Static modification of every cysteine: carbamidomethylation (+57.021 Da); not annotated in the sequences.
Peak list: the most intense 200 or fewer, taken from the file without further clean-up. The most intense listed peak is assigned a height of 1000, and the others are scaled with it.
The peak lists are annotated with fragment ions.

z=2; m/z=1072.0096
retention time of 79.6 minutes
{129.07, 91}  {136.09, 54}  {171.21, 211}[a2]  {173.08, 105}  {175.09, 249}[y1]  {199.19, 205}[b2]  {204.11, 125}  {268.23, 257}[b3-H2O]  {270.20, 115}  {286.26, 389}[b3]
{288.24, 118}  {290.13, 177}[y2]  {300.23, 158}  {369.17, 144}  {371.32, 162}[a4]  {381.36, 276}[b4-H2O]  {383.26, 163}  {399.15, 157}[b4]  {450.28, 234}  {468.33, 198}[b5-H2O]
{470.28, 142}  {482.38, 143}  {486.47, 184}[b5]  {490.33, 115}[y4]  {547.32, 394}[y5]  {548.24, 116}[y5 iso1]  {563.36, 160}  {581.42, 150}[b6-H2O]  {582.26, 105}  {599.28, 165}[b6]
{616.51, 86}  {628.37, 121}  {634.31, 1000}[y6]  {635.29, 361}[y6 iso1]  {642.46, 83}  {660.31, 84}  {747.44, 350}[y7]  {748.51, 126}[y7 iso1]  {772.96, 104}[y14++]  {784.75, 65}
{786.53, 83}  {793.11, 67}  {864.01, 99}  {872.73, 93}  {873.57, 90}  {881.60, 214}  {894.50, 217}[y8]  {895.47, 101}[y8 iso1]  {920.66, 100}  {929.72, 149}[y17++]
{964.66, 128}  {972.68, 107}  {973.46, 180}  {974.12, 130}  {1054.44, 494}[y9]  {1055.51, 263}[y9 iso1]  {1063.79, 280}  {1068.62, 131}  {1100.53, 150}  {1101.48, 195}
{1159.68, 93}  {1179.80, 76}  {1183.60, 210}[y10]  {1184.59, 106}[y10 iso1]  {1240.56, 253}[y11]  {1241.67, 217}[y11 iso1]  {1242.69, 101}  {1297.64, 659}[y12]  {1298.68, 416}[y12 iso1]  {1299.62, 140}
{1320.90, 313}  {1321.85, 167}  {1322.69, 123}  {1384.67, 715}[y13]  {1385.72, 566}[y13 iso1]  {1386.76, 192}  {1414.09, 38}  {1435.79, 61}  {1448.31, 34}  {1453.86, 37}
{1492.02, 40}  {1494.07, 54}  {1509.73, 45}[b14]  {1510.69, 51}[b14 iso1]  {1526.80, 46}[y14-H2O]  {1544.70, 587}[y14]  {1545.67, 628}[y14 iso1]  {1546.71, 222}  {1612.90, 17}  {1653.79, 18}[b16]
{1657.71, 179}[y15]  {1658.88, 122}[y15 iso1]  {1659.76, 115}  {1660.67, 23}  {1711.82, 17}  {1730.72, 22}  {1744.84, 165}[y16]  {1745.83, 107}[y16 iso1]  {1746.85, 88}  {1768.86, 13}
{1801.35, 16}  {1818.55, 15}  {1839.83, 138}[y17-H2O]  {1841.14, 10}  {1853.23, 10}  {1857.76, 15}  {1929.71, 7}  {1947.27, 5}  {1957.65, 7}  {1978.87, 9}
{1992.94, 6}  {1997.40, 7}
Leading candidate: VVSLSLCSGGECFISGSLDR (prob. 99%)
Calculated mass: 2142.0085 Da
Precursor mass error: -1.8 ppm
Intensity explained: 65%
Bonds covered: 17 of 19
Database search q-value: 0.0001
Precursor neutral mass: 2142.005 Da
Order not shown by the fragments: S17-L18

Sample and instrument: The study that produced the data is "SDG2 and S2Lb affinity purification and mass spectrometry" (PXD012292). The specimen is from Arabidopsis thaliana. Sample details: material: seedlings; time: 10 days old. Digestion of the proteins employed trypsin. Spectra from Orbitrap Fusion. Expect fragment mass errors of up to 0.5 m/z.